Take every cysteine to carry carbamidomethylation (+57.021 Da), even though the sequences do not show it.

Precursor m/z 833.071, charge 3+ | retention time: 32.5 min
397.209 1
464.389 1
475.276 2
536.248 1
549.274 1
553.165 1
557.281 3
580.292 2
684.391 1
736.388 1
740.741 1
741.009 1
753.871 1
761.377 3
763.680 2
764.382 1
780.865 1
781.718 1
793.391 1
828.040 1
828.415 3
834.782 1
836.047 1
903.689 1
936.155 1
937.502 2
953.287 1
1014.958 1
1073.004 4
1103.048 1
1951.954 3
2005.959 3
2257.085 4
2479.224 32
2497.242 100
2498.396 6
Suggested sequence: QLLHYEEDKIDHPSGSVCLEK
Chance of being right: 0.60
Lower-ranked matches: something unlisted (0.40)
Neutral mass: 2496.191 Da
Interpreted peaks: 549.274 is y4; 557.281 is y10^2+; 761.377 is b12^2+

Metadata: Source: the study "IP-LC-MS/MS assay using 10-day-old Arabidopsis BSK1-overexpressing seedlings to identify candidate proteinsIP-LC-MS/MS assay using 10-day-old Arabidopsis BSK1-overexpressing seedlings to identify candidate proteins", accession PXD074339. organism=Arabidopsis thaliana. Conditions of this sample: material: seedlings; time: 10 days; extract: anti-GFP immunoprecipitation. The protease here was trypsin. MS2 spectra: CID, acquired on timsTOF Pro.